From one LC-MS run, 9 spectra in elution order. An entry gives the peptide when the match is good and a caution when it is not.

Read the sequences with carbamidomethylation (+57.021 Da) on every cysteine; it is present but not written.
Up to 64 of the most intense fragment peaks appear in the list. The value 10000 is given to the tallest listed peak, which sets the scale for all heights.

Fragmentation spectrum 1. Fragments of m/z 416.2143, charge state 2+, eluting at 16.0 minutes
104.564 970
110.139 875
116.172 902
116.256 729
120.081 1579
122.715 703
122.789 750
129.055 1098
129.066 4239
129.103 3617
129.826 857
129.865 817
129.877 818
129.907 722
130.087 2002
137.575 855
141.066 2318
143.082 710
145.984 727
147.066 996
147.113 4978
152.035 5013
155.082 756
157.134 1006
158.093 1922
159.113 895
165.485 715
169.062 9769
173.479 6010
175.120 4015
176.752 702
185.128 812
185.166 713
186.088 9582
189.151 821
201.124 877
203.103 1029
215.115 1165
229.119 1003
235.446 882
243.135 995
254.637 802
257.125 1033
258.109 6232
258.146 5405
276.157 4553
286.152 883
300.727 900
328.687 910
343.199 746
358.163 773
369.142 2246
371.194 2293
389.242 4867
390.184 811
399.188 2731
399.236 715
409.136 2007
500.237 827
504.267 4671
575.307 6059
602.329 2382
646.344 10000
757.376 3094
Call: GQAADLEK
Chance of being right: 0.95
What each peak is: y(1) at 147.113, y(2) at 276.157, y(3) at 389.242, y(4) at 504.267, y(5) at 575.307, y(6) at 646.344, b(2) at 186.088, b(3) at 257.125, y(1)-H2O at 129.103, y(1)-NH3 at 130.087, y(2)-H2O at 258.146, y(7)-NH3 at 757.376, b(2)-NH3 at 169.062, a(2) at 158.093, int AA at 143.082, int DL-CO at 201.124, int DL at 229.119, int LE at 243.135, int AAD at 258.109, int DLE at 358.163, int AADL at 371.194

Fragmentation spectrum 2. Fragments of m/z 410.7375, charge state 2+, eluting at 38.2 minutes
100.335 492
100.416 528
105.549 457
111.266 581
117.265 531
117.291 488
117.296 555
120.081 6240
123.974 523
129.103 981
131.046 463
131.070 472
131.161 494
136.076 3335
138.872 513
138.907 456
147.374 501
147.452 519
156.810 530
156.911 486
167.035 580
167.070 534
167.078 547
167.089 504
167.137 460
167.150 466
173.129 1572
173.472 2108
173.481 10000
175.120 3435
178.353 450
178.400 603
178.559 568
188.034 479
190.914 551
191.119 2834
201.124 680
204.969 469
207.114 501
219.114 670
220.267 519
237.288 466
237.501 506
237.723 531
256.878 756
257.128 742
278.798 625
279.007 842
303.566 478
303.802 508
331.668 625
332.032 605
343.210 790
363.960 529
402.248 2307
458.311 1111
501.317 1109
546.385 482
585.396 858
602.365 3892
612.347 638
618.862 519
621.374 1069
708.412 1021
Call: AFTVLNR
Chance of being right: 0.45
What each peak is: y(1) at 175.120, y(3) at 402.248, y(4) at 501.317, y(5) at 602.365, b(2) at 219.114, a(2) at 191.119, imm. F at 120.081

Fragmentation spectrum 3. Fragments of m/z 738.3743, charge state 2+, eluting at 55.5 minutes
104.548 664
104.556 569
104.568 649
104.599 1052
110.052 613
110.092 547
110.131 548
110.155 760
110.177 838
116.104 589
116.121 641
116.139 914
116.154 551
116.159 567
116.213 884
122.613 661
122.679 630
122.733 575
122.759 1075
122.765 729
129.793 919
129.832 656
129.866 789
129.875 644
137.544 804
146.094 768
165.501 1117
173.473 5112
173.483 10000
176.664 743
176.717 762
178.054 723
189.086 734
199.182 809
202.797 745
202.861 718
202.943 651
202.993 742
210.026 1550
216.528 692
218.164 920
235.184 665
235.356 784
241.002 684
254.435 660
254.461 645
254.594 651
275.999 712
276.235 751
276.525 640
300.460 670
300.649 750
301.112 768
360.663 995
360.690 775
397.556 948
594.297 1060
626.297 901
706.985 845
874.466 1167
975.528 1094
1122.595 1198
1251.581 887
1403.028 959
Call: none found

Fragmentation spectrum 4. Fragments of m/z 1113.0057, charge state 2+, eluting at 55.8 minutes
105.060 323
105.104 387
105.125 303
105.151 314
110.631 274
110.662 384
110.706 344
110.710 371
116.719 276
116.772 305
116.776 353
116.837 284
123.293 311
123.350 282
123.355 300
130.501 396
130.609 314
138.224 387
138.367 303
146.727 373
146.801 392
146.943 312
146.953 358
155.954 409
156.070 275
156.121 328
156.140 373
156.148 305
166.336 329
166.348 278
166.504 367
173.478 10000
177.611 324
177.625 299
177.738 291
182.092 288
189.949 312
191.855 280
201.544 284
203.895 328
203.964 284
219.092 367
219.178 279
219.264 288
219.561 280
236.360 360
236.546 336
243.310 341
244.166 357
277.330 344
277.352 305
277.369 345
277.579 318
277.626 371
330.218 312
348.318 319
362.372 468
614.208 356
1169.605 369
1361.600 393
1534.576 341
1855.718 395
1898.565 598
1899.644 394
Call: GALDSNYCDENKDLVADTPK
Chance of being right: 0.45
What each peak is: y(2) at 244.166

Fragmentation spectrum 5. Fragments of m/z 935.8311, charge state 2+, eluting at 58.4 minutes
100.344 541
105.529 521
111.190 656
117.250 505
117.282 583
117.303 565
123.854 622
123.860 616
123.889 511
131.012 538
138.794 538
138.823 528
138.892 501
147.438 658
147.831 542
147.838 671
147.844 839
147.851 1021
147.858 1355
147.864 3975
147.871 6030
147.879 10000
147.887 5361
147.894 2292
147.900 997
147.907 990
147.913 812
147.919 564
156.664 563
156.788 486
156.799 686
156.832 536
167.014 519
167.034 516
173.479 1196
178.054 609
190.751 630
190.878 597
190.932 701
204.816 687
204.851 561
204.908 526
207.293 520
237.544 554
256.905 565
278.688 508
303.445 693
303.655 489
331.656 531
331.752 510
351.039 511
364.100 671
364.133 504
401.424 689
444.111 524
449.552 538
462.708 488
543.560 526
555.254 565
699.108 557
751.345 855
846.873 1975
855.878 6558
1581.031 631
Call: no reliable match

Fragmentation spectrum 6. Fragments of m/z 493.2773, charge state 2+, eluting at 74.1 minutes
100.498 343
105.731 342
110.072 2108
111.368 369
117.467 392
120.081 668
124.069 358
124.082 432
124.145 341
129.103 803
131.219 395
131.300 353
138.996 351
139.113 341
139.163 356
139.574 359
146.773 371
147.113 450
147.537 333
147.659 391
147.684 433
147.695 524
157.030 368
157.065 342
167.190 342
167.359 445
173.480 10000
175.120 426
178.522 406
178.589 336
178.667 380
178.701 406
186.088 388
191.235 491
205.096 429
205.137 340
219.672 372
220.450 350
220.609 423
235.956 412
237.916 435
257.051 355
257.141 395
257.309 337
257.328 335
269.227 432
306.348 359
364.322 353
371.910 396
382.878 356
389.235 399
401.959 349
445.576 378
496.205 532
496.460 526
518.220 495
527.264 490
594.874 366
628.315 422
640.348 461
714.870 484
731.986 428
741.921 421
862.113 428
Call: no confident match

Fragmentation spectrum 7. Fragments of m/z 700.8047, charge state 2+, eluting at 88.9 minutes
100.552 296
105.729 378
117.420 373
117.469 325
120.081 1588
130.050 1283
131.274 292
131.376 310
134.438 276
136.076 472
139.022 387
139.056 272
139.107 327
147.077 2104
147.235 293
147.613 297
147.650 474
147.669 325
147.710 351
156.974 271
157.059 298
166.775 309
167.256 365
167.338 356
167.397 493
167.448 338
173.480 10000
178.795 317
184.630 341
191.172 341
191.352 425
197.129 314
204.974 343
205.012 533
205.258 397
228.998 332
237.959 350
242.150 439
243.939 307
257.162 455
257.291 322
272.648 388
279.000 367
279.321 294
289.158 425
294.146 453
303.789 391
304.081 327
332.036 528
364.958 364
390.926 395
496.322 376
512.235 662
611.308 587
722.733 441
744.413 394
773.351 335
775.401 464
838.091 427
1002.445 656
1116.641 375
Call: no confident match

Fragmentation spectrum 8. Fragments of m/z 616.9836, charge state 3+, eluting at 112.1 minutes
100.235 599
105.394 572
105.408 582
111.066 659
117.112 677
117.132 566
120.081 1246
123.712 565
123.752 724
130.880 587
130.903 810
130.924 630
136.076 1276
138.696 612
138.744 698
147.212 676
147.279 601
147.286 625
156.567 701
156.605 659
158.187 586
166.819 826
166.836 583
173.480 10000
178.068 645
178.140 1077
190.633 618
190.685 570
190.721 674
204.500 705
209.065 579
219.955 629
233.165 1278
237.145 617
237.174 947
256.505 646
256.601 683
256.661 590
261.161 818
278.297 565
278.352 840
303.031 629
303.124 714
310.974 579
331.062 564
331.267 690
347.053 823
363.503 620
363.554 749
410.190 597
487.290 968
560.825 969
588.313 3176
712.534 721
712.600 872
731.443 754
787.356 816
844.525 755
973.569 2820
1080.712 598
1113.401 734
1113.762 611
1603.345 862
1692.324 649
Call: no peptide assigned

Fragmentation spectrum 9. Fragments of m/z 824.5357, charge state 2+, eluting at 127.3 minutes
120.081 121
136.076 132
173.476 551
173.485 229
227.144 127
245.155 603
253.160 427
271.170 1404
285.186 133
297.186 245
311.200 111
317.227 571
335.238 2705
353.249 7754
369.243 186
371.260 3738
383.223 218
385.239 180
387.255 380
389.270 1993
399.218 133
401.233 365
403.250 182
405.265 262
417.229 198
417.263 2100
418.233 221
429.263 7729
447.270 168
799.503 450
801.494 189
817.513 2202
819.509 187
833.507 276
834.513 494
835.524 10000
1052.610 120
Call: no confident match

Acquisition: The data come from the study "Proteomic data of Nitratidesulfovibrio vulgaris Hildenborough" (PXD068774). The sample was taken from Nitratidesulfovibrio vulgaris str. Hildenborough. The sample: strain: Hildenborough DSM 644; material: whole cell pellet; treatment: no sulfamethoxazole; dose: 0 µM; medium: hydrogen, acetate, sulfate; time: day 31, late stationary phase; extract: tryptic digest of crude extract. Digested with trypsin. The measurements used Orbitrap Fusion as the mass spectrometer and HCD for fragmentation.